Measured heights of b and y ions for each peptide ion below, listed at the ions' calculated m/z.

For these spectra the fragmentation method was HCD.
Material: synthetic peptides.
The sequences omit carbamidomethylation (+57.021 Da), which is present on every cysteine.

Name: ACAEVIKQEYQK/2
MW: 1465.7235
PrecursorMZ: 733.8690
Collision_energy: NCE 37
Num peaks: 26
147.113 21 y1
232.075 100 b2
275.171 12 y2
303.112 48 b3
412.219 2 y6++
432.155 39 b4
438.235 22 y3
468.761 1 y7++
515.255 1 b9++
518.295 3 y8++
531.223 21 b5
567.277 20 y4
582.817 3 y9++
618.335 4 y10++
644.307 5 b6
695.336 26 y5
698.350 4 y11++
772.402 2 b7
823.431 41 y6
900.461 5 b8
936.515 29 y7
1029.503 6 b9
1035.583 18 y8
1164.626 10 y9
1192.567 2 b10
1235.663 13 y10

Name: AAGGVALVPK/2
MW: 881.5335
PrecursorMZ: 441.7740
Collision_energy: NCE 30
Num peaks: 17
143.081 59 b2
147.113 19 y1
200.103 8 b3
244.166 100 y2
257.124 10 b4
313.715 3 y6++
342.226 4 y7++
343.234 17 y3
356.193 6 b5
427.230 3 b6
456.318 9 y4
527.355 37 y5
540.314 3 b7
626.424 6 y6
683.445 12 y7
740.466 73 y8
811.504 8 y9

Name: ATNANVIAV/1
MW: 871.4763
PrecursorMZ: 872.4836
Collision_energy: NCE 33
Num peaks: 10
118.086 1 y1
173.092 7 b2
189.123 4 y2
287.135 53 b3
302.207 4 y3
358.172 50 b4
472.215 53 b5
571.283 100 b6
684.367 11 b7
755.405 5 b8

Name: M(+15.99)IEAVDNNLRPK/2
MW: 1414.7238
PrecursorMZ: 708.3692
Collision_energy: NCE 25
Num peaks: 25
147.113 2 y1
244.166 90 y2
261.127 91 b2
390.169 91 b3
400.267 32 y3
461.206 75 b4
478.270 2 y8++
513.351 13 y4
513.788 13 y9++
560.275 34 b5
578.309 56 y10++
586.790 27 b10++
627.394 12 y5
634.852 9 y11++
675.302 34 b6
741.437 71 y6
789.345 3 b7
856.464 100 y7
903.388 4 b8
955.532 59 y8
1016.472 6 b9
1026.569 75 y9
1155.612 94 y10
1172.573 48 b10
1268.696 4 y11

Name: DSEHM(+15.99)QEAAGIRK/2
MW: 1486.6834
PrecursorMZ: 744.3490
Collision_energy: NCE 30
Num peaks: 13
303.214 28 y2
469.168 47 b4
473.319 38 y4
544.357 31 y5
578.798 100 y10++
615.394 27 y6
616.203 32 b5
643.320 25 y11++
686.836 63 y12++
872.495 51 y8
873.304 26 b7
944.341 27 b8
1019.530 54 y9